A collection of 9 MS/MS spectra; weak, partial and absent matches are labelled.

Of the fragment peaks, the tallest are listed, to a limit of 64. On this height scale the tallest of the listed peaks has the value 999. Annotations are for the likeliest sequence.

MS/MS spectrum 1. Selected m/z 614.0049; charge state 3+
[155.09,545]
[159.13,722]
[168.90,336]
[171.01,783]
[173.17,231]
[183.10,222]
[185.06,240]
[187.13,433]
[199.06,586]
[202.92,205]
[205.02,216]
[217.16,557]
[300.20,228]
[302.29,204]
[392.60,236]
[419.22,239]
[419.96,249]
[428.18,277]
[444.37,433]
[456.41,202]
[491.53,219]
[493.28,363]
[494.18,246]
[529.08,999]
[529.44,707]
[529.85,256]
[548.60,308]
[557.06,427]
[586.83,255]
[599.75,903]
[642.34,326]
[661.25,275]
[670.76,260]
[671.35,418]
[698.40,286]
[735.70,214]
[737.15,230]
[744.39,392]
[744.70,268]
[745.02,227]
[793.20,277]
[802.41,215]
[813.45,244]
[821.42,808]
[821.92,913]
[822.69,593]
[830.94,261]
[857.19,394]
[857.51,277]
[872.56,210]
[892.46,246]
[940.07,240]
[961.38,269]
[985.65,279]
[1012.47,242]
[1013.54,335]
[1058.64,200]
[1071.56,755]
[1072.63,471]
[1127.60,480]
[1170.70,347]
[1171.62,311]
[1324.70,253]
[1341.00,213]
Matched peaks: {"698.40": "y5+", "1071.56": "y9+", "1170.70": "y10+ +V", "642.34": "y11++ +I", "671.35": "y12++ +G", "744.39": "y13++ +F", "793.20": "y14++ +P", "529.08": "y14+++", "821.92": "y15++ +G", "857.19": "y16++ +A", "199.06": "b2+ +(+26.02)-TA", "557.06": "b6+", "419.96": "b9-H2O++", "171.01": "a2+", "1072.63": "y9+ isotope", "1171.62": "y10+ isotope"}
Best match: (+26.02)-TAGPFGIVSGTKFEFKK
Assignment confidence: high
Modified residues: an acetaldehyde adduct on the N-terminus
Error: -0.1 ppm
Order not shown by the fragments: S9-K12, F13-K17

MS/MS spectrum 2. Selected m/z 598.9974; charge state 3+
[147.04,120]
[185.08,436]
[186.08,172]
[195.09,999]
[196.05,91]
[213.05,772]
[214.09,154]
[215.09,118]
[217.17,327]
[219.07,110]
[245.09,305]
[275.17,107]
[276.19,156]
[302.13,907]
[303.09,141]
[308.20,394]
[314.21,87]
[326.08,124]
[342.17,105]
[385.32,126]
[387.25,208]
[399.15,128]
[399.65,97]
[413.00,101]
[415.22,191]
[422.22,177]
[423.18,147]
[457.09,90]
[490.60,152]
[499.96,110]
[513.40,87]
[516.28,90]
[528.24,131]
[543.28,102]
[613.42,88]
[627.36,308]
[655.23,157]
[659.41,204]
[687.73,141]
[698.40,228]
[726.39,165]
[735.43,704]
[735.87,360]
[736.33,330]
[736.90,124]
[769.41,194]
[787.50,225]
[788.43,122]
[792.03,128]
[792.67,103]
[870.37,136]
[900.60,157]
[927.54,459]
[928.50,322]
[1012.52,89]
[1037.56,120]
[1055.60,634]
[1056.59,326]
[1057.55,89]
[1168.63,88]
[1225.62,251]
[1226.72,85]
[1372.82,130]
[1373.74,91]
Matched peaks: {"147.04": "y1+ +K", "275.17": "y2+ +K", "422.22": "y3+ +F", "276.19": "y4++ +E", "698.40": "y5+ +F", "769.41": "y6+ +A", "385.32": "y6++", "870.37": "y7+ +T", "927.54": "y8+ +G", "499.96": "y9++ +A", "1055.60": "y10+ +G", "528.24": "y10++", "1168.63": "y11+ +I", "1225.62": "y12+ +G", "613.42": "y12++", "1372.82": "y13+ +F", "735.43": "y14++ +P", "792.03": "y15++ +I", "213.05": "b2+ +(+26.02)-VS", "326.08": "b3+ +I", "627.36": "b6+ +PFG", "399.15": "b8++ +IG", "1037.56": "y10-H2O+", "726.39": "y14-H2O++", "195.09": "b2-H2O+", "308.20": "b3-H2O+", "185.08": "a2+", "928.50": "y8+ isotope", "1056.59": "y10+ isotope", "1226.72": "y12+ isotope"}
Best match: (+26.02)-VSIPFGIGAGTAFEFKK
Assignment confidence: high
Modified residues: an acetaldehyde adduct on the N-terminus
Error: -0.7 ppm
Order not shown by the fragments: V1-S2

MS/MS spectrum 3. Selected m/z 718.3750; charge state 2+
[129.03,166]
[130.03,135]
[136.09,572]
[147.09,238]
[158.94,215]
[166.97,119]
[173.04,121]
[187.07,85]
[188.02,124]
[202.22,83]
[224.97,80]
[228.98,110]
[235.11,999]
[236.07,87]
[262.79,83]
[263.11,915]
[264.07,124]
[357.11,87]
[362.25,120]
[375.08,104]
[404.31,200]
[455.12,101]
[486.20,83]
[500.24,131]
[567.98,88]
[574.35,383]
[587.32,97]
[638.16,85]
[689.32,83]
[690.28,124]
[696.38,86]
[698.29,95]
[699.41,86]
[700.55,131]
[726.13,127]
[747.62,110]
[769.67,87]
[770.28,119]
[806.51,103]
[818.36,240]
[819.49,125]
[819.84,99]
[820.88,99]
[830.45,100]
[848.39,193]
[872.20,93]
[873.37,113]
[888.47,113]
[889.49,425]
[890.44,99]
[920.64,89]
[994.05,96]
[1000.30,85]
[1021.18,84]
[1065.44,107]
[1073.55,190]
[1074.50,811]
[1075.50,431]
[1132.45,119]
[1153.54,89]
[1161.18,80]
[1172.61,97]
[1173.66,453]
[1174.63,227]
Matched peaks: {"147.09": "y1+ +K", "404.31": "y4+ +SAV", "574.35": "y6+ +GI", "689.32": "y7+ +D", "818.36": "y8+ +Q(+0.98)", "889.49": "y9+ +A", "1074.50": "y11+ +GQ", "1173.66": "y12+ +V", "587.32": "y12++", "263.11": "b2+ +VY", "362.25": "b3+ +V", "129.03": "y1-H2O+", "1172.61": "b12-H2O+", "235.11": "a2+", "136.09": "immonium Y", "819.49": "y8+ isotope", "890.44": "y9+ isotope", "1075.50": "y11+ isotope", "1174.63": "y12+ isotope"}
Best match: VYVGQAQ(+0.98)DGISAVK
Assignment confidence: high
Modified residues: deamidation on Q7
Error: -0.0 ppm
Order not shown by the fragments: V1-Y2, G4-Q5, G9-I10, S11-V13

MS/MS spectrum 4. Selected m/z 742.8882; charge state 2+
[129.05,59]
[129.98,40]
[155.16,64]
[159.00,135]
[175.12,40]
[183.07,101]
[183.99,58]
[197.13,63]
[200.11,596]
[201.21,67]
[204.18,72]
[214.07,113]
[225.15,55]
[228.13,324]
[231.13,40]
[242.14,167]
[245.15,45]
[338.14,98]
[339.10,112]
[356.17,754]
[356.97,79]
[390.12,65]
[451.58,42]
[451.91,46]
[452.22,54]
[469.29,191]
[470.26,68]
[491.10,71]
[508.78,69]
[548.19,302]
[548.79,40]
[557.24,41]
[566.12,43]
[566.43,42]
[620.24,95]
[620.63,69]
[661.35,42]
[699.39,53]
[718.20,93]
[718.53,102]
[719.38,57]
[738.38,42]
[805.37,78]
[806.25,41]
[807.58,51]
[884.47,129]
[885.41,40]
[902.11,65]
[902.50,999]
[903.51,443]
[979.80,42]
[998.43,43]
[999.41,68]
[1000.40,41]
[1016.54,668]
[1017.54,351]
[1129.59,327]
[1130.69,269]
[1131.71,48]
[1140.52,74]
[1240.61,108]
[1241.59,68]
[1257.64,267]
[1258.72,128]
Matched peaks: {"204.18": "y2+ +GK", "390.12": "y4+ +GE", "491.10": "y5+ +T", "548.19": "y6+ +G", "661.35": "y7+ +L", "718.53": "y8+ +G", "805.37": "y9+ +S", "902.50": "y10+ +P", "451.91": "y10++", "1016.54": "y11+ +N", "508.78": "y11++", "1129.59": "y12+ +I", "1257.64": "y13+ +Q", "228.13": "b2+ +NI", "356.17": "b3+ +Q", "469.29": "b4+ +I", "129.05": "y1-H2O+", "884.47": "y10-H2O+", "998.43": "y11-H2O+", "999.41": "y11-NH3+", "1240.61": "y13-NH3+", "620.24": "y13-H2O++", "338.14": "b3-H2O+", "339.10": "b3-NH3+", "452.22": "b4-NH3+", "566.43": "b5-NH3+", "200.11": "a2+", "356.97": "b3+ isotope", "470.26": "b4+ isotope", "719.38": "y8+ isotope", "806.25": "y9+ isotope", "903.51": "y10+ isotope", "1000.40": "y11-NH3+ isotope", "1017.54": "y11+ isotope", "1130.69": "y12+ isotope", "1241.59": "y13-NH3+ isotope", "1258.72": "y13+ isotope"}
Best match: NIQINPSGLGTGEGK
Assignment confidence: very high
Modified residues: none
Error: -0.8 ppm
Termini: one end was not made by the enzyme
Order not shown by the fragments: N1-I2, G12-E13, G14-K15

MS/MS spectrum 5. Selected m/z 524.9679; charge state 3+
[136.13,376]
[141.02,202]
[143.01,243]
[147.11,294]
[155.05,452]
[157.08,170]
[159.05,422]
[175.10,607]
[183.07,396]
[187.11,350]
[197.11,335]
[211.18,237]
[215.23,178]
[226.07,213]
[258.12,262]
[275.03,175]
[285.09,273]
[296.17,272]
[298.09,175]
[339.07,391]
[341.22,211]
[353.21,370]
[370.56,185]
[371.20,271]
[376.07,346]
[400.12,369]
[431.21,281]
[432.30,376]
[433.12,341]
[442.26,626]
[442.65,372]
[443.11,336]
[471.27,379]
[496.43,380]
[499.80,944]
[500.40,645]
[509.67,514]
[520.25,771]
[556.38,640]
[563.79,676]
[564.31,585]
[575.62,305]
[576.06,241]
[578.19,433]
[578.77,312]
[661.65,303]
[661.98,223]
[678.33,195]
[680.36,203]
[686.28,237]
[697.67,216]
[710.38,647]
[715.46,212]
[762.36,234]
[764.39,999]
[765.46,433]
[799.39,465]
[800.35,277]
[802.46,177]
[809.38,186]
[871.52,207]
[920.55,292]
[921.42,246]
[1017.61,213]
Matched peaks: {"147.11": "y1+ +K", "431.21": "y3+ +HF", "578.19": "y4+ +F", "764.39": "y6+ +SV", "432.30": "y7++ +V", "920.55": "y8+ +G", "1017.61": "y9+ +P", "509.67": "y9++", "556.38": "b5+", "710.38": "b7+ +PG", "809.38": "b8+ +V", "765.46": "y6+ isotope"}
Best match: K(+57.02)SVALPGVSVFHFK
Assignment confidence: low
Other contenders: (+57.02)-KSVALPGVSVFHFK (very low)

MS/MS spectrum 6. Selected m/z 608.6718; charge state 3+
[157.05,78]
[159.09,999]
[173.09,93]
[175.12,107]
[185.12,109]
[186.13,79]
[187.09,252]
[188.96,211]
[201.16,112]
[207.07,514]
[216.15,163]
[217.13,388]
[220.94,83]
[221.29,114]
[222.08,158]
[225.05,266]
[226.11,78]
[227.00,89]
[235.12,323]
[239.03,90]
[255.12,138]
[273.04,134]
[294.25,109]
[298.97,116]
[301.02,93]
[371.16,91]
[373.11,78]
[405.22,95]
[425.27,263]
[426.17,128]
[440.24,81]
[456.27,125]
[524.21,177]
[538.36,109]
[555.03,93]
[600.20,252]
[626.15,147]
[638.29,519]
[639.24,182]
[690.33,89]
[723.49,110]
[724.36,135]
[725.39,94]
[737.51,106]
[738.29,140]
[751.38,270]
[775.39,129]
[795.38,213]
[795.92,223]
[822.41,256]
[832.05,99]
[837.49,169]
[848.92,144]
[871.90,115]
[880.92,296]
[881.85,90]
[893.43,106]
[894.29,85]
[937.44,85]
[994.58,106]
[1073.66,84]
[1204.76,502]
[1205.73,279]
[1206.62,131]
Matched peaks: {"175.12": "y1+ +R", "425.27": "y3+ +YS", "524.21": "y4+ +V", "638.29": "y5+ +N", "751.38": "y6+ +L", "822.41": "y7+ +A", "893.43": "y8+ +A", "994.58": "y9+ +T", "1204.76": "y11+ +PL", "795.92": "y15++", "235.12": "b2+ +YA", "405.22": "b4+ +IG", "1073.66": "b11+", "157.05": "y1-H2O+", "217.13": "b2-H2O+", "207.07": "a2+", "639.24": "y5+ isotope", "1205.73": "y11+ isotope"}
Best match: YAIGSKPLTAALNVYSR
Assignment confidence: very high
Modified residues: none
Error: -0.3 ppm
Termini: one end was not made by the enzyme
Order not shown by the fragments: Y1-A2, I3-G4, S5-K6, P7-L8, Y15-S16

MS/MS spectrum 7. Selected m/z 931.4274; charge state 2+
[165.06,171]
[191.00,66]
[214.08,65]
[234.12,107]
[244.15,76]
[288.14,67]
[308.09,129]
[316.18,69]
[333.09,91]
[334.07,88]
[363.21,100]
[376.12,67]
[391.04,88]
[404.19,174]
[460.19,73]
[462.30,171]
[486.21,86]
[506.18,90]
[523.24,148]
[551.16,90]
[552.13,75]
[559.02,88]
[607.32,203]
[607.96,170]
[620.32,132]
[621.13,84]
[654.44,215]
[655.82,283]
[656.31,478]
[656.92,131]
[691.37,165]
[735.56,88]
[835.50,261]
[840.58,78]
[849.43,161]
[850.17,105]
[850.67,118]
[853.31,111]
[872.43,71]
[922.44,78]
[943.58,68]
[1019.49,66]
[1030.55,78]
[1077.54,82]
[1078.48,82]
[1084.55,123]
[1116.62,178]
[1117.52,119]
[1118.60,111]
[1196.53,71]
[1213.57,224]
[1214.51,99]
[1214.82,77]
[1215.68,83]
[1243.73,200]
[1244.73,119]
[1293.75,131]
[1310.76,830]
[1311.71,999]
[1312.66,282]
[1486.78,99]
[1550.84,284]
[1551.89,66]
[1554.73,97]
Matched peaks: {"234.12": "y2+ +SK", "462.30": "y4+ +LD", "620.32": "y6+ +GT", "735.56": "y7+ +D", "849.43": "y8+ +N", "1019.49": "y10+ +AV", "1116.62": "y11+ +P", "559.02": "y11++", "1213.57": "y12+ +P", "607.32": "y12++", "1310.76": "y13+ +P", "656.31": "y13++", "691.37": "y14++ +A", "308.09": "b2+ +FC(+57.02)", "551.16": "b5+ +N(+0.98)GA", "1196.53": "y12-NH3+", "1293.75": "y13-NH3+", "523.24": "a5+", "1117.52": "y11+ isotope", "1214.51": "y12+ isotope"}
Best match: FC(+57.02)N(+0.98)GAPPPAVNDGTLDSK picked at isotope +1
Assignment confidence: high
Modified residues: carbamidomethylation on C2 and deamidation on N3
Order not shown by the fragments: F1-C2, N3-G4, A9-V10, G13-T14, L15-D16, S17-K18

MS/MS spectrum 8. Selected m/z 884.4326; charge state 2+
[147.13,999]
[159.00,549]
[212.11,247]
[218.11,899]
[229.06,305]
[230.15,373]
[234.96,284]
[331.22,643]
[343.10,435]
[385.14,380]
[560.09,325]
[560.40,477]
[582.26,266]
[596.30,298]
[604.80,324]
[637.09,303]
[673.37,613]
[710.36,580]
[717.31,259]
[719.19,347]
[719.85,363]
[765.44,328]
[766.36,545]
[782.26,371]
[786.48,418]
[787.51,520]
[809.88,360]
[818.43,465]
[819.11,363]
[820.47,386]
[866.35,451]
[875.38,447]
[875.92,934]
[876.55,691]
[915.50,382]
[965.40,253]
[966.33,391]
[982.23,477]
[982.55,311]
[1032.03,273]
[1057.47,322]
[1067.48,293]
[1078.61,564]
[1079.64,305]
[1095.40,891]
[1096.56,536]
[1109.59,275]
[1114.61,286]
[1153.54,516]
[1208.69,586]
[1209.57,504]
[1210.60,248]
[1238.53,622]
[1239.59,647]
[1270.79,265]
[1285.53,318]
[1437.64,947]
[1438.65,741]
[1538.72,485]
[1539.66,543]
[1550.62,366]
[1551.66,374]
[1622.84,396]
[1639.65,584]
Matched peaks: {"147.13": "y1+ +K", "218.11": "y2+ +A", "331.22": "y3+ +L", "560.40": "y5+ +ND", "673.37": "y6+ +L", "786.48": "y7+ +L", "915.50": "y8+ +E", "1078.61": "y9+ +Y", "1238.53": "y10+ +C(+57.02)", "1538.72": "y13+ +GNE", "1639.65": "y14+ +T", "820.47": "y14++", "230.15": "b2+ +KT", "1095.40": "b9+", "1208.69": "b10+ +L", "604.80": "b10++", "1437.64": "b12+ +ND", "1550.62": "b13+ +L", "212.11": "b2-H2O+", "965.40": "b8-NH3+", "1067.48": "a9+", "875.38": "p-H2O++", "1079.64": "y9+ isotope", "1096.56": "b9+ isotope", "1209.57": "b10+ isotope", "1438.65": "b12+ isotope", "1539.66": "y13+ isotope", "1551.66": "b13+ isotope"}
Best match: KTGNEC(+57.02)YELLNDLAK
Assignment confidence: very high
Modified residues: carbamidomethylation on C6
Error: -0.1 ppm
Termini: one end was not made by the enzyme
Order not shown by the fragments: G3-E5, N11-D12

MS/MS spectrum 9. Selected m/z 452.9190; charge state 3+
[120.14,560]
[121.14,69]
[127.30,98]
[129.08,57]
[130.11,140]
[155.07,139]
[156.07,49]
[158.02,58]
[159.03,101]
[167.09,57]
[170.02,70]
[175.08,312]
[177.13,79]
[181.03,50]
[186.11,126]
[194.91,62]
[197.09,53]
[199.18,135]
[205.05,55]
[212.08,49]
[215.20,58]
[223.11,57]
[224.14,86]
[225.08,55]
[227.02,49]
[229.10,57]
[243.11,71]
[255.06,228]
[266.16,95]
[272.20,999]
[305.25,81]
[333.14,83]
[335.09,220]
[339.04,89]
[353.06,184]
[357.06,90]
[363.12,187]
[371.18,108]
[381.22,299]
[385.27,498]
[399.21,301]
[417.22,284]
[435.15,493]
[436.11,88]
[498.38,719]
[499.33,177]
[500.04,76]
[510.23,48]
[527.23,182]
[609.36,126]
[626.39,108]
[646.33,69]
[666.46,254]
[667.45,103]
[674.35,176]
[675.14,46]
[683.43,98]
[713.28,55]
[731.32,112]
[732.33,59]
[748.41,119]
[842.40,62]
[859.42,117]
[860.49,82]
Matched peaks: {"175.08": "y1+ +R", "272.20": "y2+ +P", "385.27": "y3+ +I", "498.38": "y4+ +L", "626.39": "y5+ +Q", "683.43": "y6+ +G", "155.07": "b1+ +(+26.02)-K", "527.23": "b4+ +EWG", "674.35": "b5+ +F", "731.32": "b6+ +G", "859.42": "b7+ +Q", "609.36": "y5-NH3+", "266.16": "b2-H2O+", "510.23": "b4-NH3+", "842.40": "b7-NH3+", "120.14": "immonium F", "159.03": "immonium W", "499.33": "y4+ isotope", "732.33": "b6+ isotope", "860.49": "b7+ isotope"}
Best match: (+26.02)-KEWGFGQLIPR
Assignment confidence: high
Modified residues: an acetaldehyde adduct on the N-terminus
Error: +0.1 ppm
Order not shown by the fragments: E2-G4

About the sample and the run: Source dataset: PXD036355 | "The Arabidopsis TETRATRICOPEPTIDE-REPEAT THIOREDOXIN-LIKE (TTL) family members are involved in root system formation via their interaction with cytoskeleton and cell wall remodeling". The sample under study is from Arabidopsis thaliana. Digested with trypsin. Spectra from Orbitrap Fusion. Fragment tolerance: 0.5 m/z.